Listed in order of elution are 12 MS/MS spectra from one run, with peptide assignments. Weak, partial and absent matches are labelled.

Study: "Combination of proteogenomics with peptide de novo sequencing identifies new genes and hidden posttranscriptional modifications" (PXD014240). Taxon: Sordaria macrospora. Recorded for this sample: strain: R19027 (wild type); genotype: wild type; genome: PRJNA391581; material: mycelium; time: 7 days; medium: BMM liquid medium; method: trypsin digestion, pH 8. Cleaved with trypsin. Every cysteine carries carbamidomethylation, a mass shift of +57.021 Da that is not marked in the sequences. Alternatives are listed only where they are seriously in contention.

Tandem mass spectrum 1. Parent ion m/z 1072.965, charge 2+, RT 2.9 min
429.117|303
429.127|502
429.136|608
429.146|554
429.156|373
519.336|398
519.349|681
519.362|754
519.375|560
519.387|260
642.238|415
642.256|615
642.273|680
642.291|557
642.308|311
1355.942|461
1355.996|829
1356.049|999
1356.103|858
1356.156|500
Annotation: none
Top hit: unassigned

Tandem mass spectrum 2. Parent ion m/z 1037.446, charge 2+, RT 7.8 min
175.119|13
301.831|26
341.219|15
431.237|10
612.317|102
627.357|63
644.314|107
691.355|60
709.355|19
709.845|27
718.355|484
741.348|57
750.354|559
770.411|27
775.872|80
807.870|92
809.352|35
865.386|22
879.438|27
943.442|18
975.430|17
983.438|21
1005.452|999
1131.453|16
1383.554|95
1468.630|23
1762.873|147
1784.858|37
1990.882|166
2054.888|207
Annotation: y1 at 175.12, y4 at 431.24, y11-CH4SO(2+) at 612.32, y6-CH4SO at 627.36, y11(2+) at 644.31, y6 at 691.36, y13-CH4SO(2+) at 718.36, y13-H2O(2+) at 741.35, y13(2+) at 750.35, y14-CH4SO(2+) at 775.87, y14(2+) at 807.87, y15(2+) at 865.39, y8-CH4SO at 879.44, y8 at 943.44, precursor-CH4SO(2+) at 1005.45, b11 at 1131.45
Top hit: GTGEDDPDTSRHDIM(+15.99)AQGR (good)

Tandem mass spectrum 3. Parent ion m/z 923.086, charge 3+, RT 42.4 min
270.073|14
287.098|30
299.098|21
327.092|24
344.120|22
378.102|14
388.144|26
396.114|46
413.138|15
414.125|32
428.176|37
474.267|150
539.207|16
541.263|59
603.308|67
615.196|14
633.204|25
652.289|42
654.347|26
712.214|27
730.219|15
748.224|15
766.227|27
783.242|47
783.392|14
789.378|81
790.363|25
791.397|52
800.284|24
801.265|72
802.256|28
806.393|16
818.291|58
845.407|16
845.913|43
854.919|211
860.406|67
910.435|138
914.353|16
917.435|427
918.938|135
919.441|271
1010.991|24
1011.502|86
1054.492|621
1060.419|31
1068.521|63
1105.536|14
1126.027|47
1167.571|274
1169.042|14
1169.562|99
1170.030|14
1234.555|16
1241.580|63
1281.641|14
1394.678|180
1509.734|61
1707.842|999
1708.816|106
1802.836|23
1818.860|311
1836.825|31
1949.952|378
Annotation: none
Top hit: no reliable match
A peptide near this m/z would explain some peaks: NGDGSSDNAIEPTNNIIHGAGEEPTTR [z=3] - b3 at 287.10, b4 at 344.12, y4 at 474.27, y5 at 603.31, y7 at 789.38, b9 at 818.29, y8 at 860.41, y9 at 917.44, y10 at 1054.49, b11 at 1060.42, y11 at 1167.57

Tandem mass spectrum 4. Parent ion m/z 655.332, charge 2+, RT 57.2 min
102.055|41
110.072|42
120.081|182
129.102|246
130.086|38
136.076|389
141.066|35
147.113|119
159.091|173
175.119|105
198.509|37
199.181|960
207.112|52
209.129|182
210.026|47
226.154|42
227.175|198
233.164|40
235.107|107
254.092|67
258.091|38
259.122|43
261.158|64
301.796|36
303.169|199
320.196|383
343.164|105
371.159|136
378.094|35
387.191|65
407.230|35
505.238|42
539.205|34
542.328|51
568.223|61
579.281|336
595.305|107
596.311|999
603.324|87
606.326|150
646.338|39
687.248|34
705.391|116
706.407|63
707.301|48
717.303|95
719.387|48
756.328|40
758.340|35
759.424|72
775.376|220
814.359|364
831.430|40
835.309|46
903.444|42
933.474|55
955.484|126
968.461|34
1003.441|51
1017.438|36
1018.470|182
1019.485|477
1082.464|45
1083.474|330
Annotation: none
Top hit: no reliable match

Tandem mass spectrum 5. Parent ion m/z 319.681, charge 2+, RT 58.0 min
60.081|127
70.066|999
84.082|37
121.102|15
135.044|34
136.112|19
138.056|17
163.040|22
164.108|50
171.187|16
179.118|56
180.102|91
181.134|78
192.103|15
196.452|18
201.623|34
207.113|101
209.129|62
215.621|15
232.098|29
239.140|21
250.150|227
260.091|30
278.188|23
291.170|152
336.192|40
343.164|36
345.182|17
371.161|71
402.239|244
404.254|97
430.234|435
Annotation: none
Top hit: none found

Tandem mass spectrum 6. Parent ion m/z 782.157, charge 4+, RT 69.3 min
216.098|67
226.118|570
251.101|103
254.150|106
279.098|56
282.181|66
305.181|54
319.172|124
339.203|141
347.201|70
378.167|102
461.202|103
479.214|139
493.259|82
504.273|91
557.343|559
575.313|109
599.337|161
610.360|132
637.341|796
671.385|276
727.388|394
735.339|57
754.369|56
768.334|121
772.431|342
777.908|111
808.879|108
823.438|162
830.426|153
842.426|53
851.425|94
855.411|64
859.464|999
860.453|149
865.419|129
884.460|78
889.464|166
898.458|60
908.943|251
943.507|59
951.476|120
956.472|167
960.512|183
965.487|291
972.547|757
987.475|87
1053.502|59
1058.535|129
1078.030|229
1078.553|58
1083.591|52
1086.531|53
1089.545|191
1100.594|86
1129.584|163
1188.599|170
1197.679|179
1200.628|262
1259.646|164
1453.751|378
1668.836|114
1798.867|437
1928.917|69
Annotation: none
Top hit: no peptide assigned

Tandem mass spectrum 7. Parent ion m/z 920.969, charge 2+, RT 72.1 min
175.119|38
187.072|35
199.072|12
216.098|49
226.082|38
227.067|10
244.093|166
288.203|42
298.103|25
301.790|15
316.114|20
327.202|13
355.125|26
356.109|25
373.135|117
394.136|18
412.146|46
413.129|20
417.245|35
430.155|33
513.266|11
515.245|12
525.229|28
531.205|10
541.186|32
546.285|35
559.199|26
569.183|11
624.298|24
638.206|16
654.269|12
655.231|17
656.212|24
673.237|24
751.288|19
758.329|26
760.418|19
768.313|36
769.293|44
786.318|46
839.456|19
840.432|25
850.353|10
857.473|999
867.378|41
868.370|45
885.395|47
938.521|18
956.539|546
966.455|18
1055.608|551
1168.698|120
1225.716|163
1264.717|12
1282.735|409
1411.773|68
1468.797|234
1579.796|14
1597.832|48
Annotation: none
Top hit: none found

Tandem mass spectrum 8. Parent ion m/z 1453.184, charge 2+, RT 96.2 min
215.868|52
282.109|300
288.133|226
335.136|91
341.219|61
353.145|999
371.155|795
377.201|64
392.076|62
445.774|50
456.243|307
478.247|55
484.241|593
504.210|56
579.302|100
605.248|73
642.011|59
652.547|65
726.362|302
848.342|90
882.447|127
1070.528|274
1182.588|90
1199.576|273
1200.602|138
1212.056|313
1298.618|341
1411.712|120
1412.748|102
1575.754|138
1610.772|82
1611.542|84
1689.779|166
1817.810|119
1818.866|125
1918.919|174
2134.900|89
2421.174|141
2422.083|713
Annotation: none
Top hit: no confident match

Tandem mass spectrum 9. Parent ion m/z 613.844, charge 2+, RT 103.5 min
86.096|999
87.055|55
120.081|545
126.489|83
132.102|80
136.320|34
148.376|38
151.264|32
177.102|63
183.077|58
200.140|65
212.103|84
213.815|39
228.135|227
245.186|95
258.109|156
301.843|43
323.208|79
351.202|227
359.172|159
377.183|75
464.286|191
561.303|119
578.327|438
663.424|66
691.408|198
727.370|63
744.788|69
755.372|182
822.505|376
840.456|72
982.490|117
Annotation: none
Top hit: none found

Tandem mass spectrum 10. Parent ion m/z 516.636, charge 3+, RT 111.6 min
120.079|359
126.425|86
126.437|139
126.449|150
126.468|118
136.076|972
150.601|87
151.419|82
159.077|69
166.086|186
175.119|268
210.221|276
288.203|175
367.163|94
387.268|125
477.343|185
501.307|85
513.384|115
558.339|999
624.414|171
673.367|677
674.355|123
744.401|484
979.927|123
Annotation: none
Top hit: not identified

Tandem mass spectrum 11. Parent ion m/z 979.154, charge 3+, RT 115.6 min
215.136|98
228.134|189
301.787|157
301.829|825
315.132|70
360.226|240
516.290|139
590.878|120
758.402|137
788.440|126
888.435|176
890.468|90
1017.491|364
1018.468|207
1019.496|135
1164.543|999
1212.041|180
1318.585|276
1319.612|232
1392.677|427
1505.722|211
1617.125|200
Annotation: b2 at 215.14, internal IN at 228.13, y3 at 360.23, b5 at 516.29, b7 at 758.40, y8 at 888.44, y9 at 1017.49, y10 at 1164.54, b12 at 1318.59
Top hit: ITGMLLEMDNAELINLFEDDNALNVK (good)

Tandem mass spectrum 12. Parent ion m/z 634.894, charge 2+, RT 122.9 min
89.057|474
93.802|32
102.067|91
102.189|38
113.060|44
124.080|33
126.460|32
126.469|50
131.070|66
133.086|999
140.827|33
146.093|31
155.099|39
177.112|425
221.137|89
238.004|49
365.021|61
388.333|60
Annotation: none
Top hit: none found